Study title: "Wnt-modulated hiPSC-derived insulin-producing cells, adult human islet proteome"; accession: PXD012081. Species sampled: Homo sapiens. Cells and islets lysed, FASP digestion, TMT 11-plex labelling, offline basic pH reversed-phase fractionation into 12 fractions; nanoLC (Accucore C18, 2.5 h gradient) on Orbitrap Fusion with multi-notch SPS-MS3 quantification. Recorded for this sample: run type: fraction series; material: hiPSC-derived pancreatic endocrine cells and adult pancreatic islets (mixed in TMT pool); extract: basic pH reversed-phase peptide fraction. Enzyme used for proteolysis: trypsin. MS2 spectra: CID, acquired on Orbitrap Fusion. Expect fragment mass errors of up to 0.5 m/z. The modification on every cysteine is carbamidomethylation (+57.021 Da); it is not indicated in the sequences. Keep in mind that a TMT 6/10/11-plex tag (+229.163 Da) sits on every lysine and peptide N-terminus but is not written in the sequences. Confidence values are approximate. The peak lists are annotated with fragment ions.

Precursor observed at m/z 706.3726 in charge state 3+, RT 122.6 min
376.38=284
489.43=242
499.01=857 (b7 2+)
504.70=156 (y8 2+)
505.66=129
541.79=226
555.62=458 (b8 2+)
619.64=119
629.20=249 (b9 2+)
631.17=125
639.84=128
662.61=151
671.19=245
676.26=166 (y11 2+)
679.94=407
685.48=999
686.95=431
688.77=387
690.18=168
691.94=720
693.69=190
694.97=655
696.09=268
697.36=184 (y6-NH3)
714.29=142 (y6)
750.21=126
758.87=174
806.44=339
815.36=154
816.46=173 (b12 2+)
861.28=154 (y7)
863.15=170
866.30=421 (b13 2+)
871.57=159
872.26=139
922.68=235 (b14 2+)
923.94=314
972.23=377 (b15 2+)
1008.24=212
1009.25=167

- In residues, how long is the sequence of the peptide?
  Peptide length = 16 residues.

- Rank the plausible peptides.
  DHATLNDIFM[+15.9949]NNVIVR (prob. 99%)

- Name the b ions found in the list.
  b7, b8, b9, b12, b13, b14 and b15.